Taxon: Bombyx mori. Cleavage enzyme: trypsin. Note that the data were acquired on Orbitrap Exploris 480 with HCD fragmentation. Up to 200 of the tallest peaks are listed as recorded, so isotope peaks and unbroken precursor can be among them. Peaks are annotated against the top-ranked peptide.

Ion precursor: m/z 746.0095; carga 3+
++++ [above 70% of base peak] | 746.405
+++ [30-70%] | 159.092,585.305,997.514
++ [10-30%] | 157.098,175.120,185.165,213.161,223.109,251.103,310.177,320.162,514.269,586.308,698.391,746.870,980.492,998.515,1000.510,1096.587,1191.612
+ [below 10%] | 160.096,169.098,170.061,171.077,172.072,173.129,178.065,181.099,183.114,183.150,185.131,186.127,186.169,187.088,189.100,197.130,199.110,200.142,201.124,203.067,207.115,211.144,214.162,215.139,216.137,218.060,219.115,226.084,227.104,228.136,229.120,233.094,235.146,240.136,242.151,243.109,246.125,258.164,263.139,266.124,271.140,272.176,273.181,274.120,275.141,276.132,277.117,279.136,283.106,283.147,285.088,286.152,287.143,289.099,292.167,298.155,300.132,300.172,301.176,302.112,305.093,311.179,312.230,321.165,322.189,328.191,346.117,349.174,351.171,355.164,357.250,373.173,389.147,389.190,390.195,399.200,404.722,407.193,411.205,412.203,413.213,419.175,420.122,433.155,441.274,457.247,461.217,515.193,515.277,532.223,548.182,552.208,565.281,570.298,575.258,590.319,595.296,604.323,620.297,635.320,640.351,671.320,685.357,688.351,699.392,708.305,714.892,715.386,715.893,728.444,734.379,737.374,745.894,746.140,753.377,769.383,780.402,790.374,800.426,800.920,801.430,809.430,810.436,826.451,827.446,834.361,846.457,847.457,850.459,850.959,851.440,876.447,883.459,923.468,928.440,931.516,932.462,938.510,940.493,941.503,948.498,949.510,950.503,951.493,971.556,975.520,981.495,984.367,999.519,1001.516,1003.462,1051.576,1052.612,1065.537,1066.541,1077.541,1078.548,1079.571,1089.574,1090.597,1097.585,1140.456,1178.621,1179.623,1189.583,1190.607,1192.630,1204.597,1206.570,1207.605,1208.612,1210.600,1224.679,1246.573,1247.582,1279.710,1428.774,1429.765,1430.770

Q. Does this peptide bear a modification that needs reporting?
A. Yes: carbamidomethylation on C9.

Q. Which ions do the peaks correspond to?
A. 310.177 = y2 +YK; 457.247 = y3 +F; 514.269 = y4 +G; 585.305 = y5 +A; 698.391 = y6 +I; 826.451 = y7 +Q; 940.493 = y8 +N; 997.514 = y9 +G; 1096.587 = y10 +V; 157.098 = b2 +GV; 320.162 = b3 +Y; 407.193 = b4 +S; 708.305 = b6 +WD; 1140.456 = b10; 809.430 = y7-NH3; 923.468 = y8-NH3; 980.492 = y9-NH3; 1207.605 = y11-NH3; 575.258 = b5-H2O; 292.167 = a3; 172.072 = int(GN); 185.131 = int(IA); 200.142 = int(QV-CO); 203.067 = int(DS); 218.060 = int(GC[Carbamidomethyl]); 223.109 = int(YS-CO); 228.136 = int(QV); 233.094 = int(YS-H2O); 235.146 = int(VY-CO); 242.151 = int(QI); 243.109 = int(NQ); 246.125 = int(SW-CO); 251.103 = int(YS); 263.139 = int(VY); 271.140 = int(VGN); 274.120 = int(SW); 289.099 = int(C[Carbamidomethyl]Q); 300.132 = int(GNQ); 305.093 = int(SGC[Carbamidomethyl]); 346.117 = int(GC[Carbamidomethyl]Q); 389.147 = int(SWD); 399.200 = int(QVGN); 413.213 = int(GNQI); 420.122 = int(DSGC[Carbamidomethyl]); 433.155 = int(SGC[Carbamidomethyl]Q); 552.208 = int(YSWD); 159.092 = imm(W); 160.096 = imm(W) 13C; 311.179 = y2 13C; 321.165 = b3 13C; 515.277 = y4 13C; 586.308 = y5 13C; 699.392 = y6 13C; 810.436 = y7-NH3 13C; 941.503 = y8 13C; 981.495 = y9-NH3 13C; 998.515 = y9 13C; 999.519 = y9 13C2; 1097.585 = y10 13C; 1208.612 = y11-NH3 13C

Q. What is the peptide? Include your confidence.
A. GVYSWDSGC[Carbamidomethyl]QVGNQIAGFYK
Probability: 99%

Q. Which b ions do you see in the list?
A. b2, b3, b4, b6 and b10.

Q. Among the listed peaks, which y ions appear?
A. y2, y3, y4, y5, y6, y7, y8, y9 and y10.

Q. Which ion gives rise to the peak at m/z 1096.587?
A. For m/z 1096.587, the assignment is y10: the last 10 residues (VGNQIAGFYK), charge 1+.